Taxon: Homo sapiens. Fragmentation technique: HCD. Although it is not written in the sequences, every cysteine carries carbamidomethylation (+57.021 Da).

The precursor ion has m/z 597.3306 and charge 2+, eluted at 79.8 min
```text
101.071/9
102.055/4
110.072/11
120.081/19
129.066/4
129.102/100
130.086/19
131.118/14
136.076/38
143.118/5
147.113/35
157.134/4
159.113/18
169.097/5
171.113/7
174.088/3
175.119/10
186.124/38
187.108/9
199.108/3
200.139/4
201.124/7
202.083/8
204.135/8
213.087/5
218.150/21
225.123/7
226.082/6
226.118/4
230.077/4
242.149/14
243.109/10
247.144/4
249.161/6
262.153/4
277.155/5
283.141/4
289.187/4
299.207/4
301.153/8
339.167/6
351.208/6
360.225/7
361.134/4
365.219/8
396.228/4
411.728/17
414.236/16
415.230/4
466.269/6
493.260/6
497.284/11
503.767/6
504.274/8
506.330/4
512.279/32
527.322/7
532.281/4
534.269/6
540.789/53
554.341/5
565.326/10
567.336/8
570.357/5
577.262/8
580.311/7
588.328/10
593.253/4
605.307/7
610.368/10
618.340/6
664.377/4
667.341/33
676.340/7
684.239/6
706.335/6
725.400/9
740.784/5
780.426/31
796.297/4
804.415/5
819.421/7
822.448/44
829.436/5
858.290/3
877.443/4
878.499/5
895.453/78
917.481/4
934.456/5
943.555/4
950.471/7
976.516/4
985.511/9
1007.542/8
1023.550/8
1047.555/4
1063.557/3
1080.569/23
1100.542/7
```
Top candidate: IGKDLSNTFAK (prob. 99%)
Modified residues: none | Cleavages seen: 10 of 10 | Protein's organism: Homo sapiens | Precursor neutral mass: 1192.647 Da
Identified fragments:
* 129.10 = y1-H2O+
* 895.45 = y8+
* 540.79 = y10++
* 186.12 = internal GK
* 147.11 = y1+
* 667.34 = y6+
* 512.28 = y9++
* 780.43 = y7+
* 1080.57 = y10+
* 218.15 = y2+
* 130.09 = y1-NH3+
* 120.08 = Imm-F
* 414.24 = b4+
* 588.33 = precursor-H2O++
* 202.08 = internal SN
* 301.15 = internal GKD
* 365.22 = y3+
* 1023.55 = y9+
* 580.31 = y5+
* 201.12 = y2-NH3+
* 527.32 = b5+
* 171.11 = b2+
* 503.77 = y9-NH3++
* 466.27 = y4+
* 829.44 = b8+
* 143.12 = a2+
* 415.23 = b8++
* 877.44 = y8-H2O+
* 200.14 = y2-H2O+
* 299.21 = b3+
* 396.23 = b4-H2O+
* 532.28 = y10-NH3++
* 1047.56 = b10+
* 976.52 = b9+
* 174.09 = internal SN-CO
Looks chimeric with: IQNSSGTDYPDIHAAAK (3+, m/z 596.62): b2+ 242.15, y3+ 289.19, y4+ 360.23, y5+ 497.28, y6+ 610.37, y7+ 725.40, y8+ 822.45, y9+ 985.51, y10+ 1100.54